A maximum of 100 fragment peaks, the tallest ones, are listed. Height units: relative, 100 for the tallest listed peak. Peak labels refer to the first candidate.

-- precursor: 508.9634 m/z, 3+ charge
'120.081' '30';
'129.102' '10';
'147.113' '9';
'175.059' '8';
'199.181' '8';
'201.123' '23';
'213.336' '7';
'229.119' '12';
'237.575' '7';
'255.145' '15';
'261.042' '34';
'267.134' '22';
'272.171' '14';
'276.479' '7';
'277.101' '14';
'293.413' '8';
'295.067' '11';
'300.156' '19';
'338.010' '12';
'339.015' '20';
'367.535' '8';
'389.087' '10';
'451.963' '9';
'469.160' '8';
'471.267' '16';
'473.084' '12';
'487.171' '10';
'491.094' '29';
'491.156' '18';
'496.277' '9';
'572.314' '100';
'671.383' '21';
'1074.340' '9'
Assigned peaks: 201.123 -> a2+, 229.119 -> b2+, 255.145 -> y2-NH3+, 272.171 -> y2+, 300.156 -> b3+, 471.267 -> y4+, 572.314 -> y5+, 671.383 -> y6+
Peptide: LDAILTNLVTAQPR (confidence 0.90)
Error: +0.8 ppm; Cleavages seen: 6 of 13; Observed mass: 1523.868 Da

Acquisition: The enzyme used for digestion was trypsin. Peptides were fragmented with HCD and the spectra were recorded on Q Exactive.